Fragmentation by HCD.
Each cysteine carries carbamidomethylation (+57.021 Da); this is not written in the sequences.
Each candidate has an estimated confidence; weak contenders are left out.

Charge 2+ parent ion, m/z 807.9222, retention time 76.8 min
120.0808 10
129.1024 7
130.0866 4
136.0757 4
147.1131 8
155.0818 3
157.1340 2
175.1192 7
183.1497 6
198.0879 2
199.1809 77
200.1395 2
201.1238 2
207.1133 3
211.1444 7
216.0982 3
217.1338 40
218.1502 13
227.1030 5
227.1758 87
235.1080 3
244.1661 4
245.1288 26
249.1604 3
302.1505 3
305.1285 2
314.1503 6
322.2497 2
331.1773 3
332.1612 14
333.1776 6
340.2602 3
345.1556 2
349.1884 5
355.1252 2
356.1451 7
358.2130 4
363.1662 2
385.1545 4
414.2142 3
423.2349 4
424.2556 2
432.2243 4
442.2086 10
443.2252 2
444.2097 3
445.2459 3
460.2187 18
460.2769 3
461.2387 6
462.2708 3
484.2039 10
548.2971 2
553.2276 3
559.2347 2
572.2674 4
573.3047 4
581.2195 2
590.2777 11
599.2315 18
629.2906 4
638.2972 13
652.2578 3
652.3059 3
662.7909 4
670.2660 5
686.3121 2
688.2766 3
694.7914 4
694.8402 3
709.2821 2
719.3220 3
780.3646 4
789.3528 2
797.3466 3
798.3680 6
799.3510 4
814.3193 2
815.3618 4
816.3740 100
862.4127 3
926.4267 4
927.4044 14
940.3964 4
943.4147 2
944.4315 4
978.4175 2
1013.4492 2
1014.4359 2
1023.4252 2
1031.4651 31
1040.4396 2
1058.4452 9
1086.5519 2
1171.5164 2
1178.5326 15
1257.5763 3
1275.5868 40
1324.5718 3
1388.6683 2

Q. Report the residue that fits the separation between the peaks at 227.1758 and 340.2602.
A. The gap equals 113.0844 and corresponds to leucine or isoleucine (L/I), which has a residue mass of 113.0841.

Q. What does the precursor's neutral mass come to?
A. Result 1613.830 Da; calc: (m/z − 1.00728) × 2.

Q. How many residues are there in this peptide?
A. Number of residues: 14.

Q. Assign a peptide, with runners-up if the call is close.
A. LLLPFSQPEEQDAK
Confidence: firm

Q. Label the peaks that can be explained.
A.
120.0808: imm(F)
129.1024: y1-18
130.0866: y1-17
147.1131: y1
183.1497: internal LP-28
198.0879: internal SQ-18
199.1809: a2
200.1395: y2-18
201.1238: y2-17
207.1133: internal FS-28
211.1444: internal LP
216.0982: internal SQ
217.1338: internal PF-28
218.1502: y2
227.1030: internal PE
227.1758: b2
235.1080: internal FS
245.1288: internal PF
314.1503: internal PFS-18
322.2497: b3-18
332.1612: internal PFS
333.1776: y3
340.2602: b3
345.1556: internal FSQ-18
356.1451: internal PEE
358.2130: internal LPF
363.1662: internal FSQ
443.2252: y4-18
444.2097: y4-17
445.2459: internal LPFS
460.2187: internal PFSQ
461.2387: y4
484.2039: internal QPEE
572.2674: y5-18
590.2777: y5
599.2315: internal PEEQD
629.2906: y11-18(2+)
638.2972: y11(2+)
670.2660: internal PEEQDA
686.3121: internal PFSQPE
694.8402: y12(2+)
719.3220: y6
798.3680: y7-18
799.3510: y7-17
816.3740: y7
926.4267: y8-18
927.4044: y8-17
944.4315: y8
1013.4492: y9-18
1014.4359: y9-17
1031.4651: y9
1178.5326: y10
1257.5763: y11-18
1275.5868: y11
1388.6683: y12

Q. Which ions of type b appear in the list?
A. b2 and b3.

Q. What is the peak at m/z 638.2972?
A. The m/z 638.2972 peak is y11(2+), meaning the last 11 residues (PFSQPEEQDAK), charge 2+.

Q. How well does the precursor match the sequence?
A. The error is -0.1 ppm relative to the theoretical m/z of 807.9223.

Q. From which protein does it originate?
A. Glutathione S-transferase A2 (GSTA2, P09210), residues 107 to 120.